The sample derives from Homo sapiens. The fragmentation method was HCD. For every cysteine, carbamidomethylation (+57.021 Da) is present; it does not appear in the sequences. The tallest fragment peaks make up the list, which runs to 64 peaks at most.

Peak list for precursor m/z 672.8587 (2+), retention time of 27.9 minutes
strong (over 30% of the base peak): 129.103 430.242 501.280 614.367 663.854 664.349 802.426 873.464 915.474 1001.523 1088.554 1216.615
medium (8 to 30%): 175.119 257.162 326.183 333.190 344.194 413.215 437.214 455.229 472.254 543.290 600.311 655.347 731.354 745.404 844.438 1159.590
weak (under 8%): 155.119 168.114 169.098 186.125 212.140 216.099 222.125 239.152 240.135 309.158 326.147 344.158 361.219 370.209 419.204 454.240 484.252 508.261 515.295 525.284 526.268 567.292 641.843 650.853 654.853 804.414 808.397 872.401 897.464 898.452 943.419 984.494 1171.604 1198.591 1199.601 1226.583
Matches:
1) KGASQAGMLAPGTR - 99%
Modified residues: none
Elemental formula: C55H97N19O18S
Monoisotopic mass: 1343.6980 Da
Error: +3.6 ppm
Protein: Calponin-3 (CNN3, Q15417)
Measured neutral mass: 1343.703 Da
Identified fragments: b2-H2O (168.114); b2-NH3 (169.098); y1 (175.119); b2 (186.125); int(SQ) (216.099); b3-H2O (239.152); b3-NH3 (240.135); b3 (257.162); b4-H2O (326.183); y3 (333.190); int(GASQ) (344.158); b4 (344.194); y4-NH3 (413.215); y4 (430.242); b5-H2O (454.240); b5-NH3 (455.229); b5 (472.254); y5-NH3 (484.252); y5 (501.280); a6 (515.295); b6-H2O (525.284); b6-NH3 (526.268); b6 (543.290); b7 (600.311); y6 (614.367); prec-H2O++ (663.854); prec-NH3++ (664.349); b8 (731.354); y7 (745.404); y8 (802.426); b9 (844.438); y9 (873.464); b10-H2O (897.464); b10-NH3 (898.452); b10 (915.474); y10-NH3 (984.494); y10 (1001.523); y11 (1088.554); y12 (1159.590); y13 (1216.615)